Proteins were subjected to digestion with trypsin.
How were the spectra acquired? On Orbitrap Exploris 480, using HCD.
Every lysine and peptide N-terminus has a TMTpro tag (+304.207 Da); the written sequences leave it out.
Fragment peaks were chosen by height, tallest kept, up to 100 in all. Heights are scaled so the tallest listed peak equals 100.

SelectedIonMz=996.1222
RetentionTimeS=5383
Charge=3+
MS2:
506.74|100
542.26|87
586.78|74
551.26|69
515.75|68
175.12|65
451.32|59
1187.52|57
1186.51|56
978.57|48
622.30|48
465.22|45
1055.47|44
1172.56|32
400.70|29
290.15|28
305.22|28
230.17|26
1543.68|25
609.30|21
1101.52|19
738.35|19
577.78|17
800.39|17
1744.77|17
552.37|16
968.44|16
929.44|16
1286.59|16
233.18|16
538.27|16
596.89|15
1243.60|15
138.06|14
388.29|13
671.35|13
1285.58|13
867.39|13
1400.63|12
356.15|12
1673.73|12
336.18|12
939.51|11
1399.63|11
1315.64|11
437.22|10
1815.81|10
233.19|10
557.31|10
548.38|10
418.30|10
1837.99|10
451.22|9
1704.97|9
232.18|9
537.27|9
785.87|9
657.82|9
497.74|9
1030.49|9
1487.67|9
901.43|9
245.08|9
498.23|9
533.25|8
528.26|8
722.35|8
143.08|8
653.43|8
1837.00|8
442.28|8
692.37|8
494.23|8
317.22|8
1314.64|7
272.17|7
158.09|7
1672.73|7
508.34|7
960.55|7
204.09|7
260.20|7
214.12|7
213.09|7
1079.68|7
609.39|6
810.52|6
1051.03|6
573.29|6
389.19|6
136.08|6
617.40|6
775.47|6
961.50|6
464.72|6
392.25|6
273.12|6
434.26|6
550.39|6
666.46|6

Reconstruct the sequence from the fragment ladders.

For the precursor at m/z 996.1222 in charge state 3+, the neutral mass is 2985.345 Da.

y series | from C-terminus | start H2O + H+ (19.018):
y1 175.12: +156.10 = R
y2 290.15: +115.03 = D
y3 437.22: +147.07 = F
y4 538.27: +101.05 = T
y5 609.30: +71.03 = A
y6 738.35: +129.05 = E
y7 867.39: +129.04 = E
y8 968.44: +101.05 = T
y9 1055.47: +87.03 = S
y10 1186.51: +131.04 = M
y11 1285.58: +99.07 = V
y12 1399.63: +114.05 = N
y14 1543.68: +144.05 = maybe G + S; order not shown
y15 1672.73: +129.05 = E
Delta (MH+ - last y): 1313.62 = an unresolved gap

Reading the b ions from the N-terminus, with a proton (1.007) as the start:
b1 442.28: +441.27 = H with the terminal +304.21
b2 557.31: +115.03 = D
b3 671.35: +114.04 = N
b4 800.39: +129.04 = E
b5 929.44: +129.05 = E
b6 1030.49: +101.05 = T
b7 1101.52: +71.03 = A
b8 1172.56: +71.04 = A
b9 1243.60: +71.04 = A
b10 1314.64: +71.04 = A

The steps fix HDNEETAAAAE[144.05 Da]NVMSTEEATFDR, where a mass stands for residues that they leave open.

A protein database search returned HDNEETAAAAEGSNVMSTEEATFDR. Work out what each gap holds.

GS accounts for the 144.05 gap (calc. 144.053).
The whole peptide comes to 2985.322 Da, against 2985.345 measured.

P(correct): 99%
Identified fragments:
m/z 506.74: b6-H2O++
m/z 542.26: b7-H2O++
m/z 586.78: b8++
m/z 551.26: b7++
m/z 515.75: b6++
m/z 175.12: y1
m/z 1187.52: y10 13C
m/z 1186.51: y10
m/z 622.30: b9++
m/z 465.22: b5++
m/z 1055.47: y9
m/z 1172.56: b8
m/z 400.70: b4++
m/z 290.15: y2
m/z 305.22: cleaved tag
m/z 1543.68: y14
m/z 609.30: y5
m/z 1101.52: b7
m/z 738.35: y6
m/z 577.78: b8-H2O++
m/z 800.39: b4
m/z 968.44: y8
m/z 929.44: b5
m/z 1286.59: y11 13C
m/z 538.27: y4
m/z 1243.60: b9
m/z 671.35: b3
m/z 1285.58: y11
m/z 867.39: y7
m/z 1400.63: y12 13C
m/z 1673.73: y15 13C
m/z 336.18: b3++
m/z 1399.63: y12
m/z 1315.64: b10 13C
m/z 437.22: y3
m/z 557.31: b2
m/z 657.82: b10++
m/z 1030.49: b6
m/z 722.35: b11++
m/z 143.08: int(AA)
m/z 442.28: b1
m/z 1314.64: b10
m/z 158.09: y1-NH3
m/z 1672.73: y15
m/z 214.12: int(NV)
m/z 273.12: y2-NH3